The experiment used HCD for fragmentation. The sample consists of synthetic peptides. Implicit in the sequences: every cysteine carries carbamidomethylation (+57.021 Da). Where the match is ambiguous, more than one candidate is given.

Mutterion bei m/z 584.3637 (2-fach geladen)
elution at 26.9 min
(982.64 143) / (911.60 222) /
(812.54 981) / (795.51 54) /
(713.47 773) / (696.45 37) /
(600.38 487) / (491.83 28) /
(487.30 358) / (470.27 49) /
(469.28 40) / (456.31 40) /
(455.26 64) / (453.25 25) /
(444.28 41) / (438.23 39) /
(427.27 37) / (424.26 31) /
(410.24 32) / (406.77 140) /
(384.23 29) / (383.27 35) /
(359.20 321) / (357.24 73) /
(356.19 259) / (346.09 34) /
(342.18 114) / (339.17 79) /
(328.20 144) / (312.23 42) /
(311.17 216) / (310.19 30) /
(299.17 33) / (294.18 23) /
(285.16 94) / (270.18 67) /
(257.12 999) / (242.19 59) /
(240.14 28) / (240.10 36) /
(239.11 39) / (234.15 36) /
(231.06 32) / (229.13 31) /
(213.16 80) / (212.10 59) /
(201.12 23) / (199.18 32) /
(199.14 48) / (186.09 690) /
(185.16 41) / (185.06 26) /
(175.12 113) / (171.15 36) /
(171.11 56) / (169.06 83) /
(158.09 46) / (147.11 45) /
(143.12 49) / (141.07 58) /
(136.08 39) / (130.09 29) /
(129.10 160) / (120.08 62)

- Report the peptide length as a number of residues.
  Its length is 11 residues.

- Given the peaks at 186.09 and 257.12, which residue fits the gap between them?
  The step is 71.03; alanine (A) has residue mass 71.04 and matches it.

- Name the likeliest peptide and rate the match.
  - ANAVVLIKPSR (high)

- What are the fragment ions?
    175.12 y1 +R
  359.20 y3 +PS
  487.30 y4 +K
  600.38 y5 +I
  713.47 y6 +L
  357.24 y6^2+
  812.54 y7 +V
  406.77 y7^2+
  911.60 y8 +V
  456.31 y8^2+
  982.64 y9 +A
  491.83 y9^2+
  186.09 b2 +AN
  257.12 b3 +A
  356.19 b4 +V
  455.26 b5 +V
  342.18 y3-17
  470.27 y4-17
  795.51 y7-17
  169.06 b2-17
  239.11 b3-18
  240.10 b3-17
  339.17 b4-17
  438.23 b5-17
  158.09 a2
  229.13 a3
  328.20 a4
  427.27 a5
  143.12 internal AV-28
  171.11 internal AV
  171.15 internal VV-28
  185.16 internal VL-28
  199.14 internal VV
  213.16 internal VL
  242.19 internal IK
  270.18 internal AVV
  285.16 internal NAV
  312.23 internal VVL
  383.27 internal AVVL
  384.23 internal NAVV

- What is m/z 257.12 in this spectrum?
  mz=257.12; ion=b3; description=the first 3 residues (ANA), charge 1+

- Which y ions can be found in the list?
  y1, y3, y4, y5, y6, y7, y8 and y9.

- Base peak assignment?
  The peak at m/z 257.12 belongs to b3, i.e. the first 3 residues (ANA), charge 1+.

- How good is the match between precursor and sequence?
  With a calculated m/z of 584.3640, the error comes to -0.6 ppm.